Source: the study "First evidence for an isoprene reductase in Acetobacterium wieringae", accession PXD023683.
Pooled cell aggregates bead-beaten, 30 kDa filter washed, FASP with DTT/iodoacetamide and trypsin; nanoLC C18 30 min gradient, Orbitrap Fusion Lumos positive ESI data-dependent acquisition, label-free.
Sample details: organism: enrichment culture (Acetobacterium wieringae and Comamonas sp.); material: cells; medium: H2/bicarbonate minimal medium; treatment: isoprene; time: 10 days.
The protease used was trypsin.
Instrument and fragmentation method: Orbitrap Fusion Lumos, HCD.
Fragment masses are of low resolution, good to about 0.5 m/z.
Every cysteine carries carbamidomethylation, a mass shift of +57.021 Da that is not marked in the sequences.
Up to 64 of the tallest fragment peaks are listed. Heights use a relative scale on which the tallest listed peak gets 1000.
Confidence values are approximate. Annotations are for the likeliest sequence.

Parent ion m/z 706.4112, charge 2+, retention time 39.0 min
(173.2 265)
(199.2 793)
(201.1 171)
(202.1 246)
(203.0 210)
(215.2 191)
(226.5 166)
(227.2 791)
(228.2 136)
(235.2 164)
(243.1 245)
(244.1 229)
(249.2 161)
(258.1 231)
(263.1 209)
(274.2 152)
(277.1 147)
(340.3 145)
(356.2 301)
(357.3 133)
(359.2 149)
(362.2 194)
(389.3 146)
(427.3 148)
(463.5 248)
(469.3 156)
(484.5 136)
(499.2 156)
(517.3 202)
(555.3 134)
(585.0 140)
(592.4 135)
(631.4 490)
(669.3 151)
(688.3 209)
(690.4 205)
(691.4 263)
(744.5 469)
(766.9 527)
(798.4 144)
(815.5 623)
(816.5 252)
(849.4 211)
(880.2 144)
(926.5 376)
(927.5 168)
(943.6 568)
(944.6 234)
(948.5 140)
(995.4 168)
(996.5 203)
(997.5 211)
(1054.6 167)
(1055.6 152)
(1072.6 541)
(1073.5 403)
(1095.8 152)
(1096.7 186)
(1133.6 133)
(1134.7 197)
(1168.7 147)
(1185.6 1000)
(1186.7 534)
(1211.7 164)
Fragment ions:
389.3: y3 +LEK
517.3: y4 +Q
631.4: y5 +N
744.5: y6 +L
815.5: y7 +A
943.6: y8 +Q
1072.6: y9 +E
1185.6: y10 +L
227.2: b2 +LI
340.3: b3 +L
469.3: b4 +E
798.4: y7-NH3
926.5: y8-NH3
1054.6: y9-H2O
1168.7: y10-NH3
199.2: a2
816.5: y7 isotope
927.5: y8-NH3 isotope
944.6: y8 isotope
1073.5: y9 isotope
1186.7: y10 isotope
Sequence: LILEQALNQLEK
P(correct): 0.99
Modifications: none
Elemental formula: C63H110N16O20
Calculated mass: 1410.8082 Da
Precursor mass error: -0.3 ppm
Intensity explained: 50%
Cleavages seen: 8 of 11
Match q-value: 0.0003
Measured neutral mass: 1410.808 Da
Order not shown by the fragments: L10-K12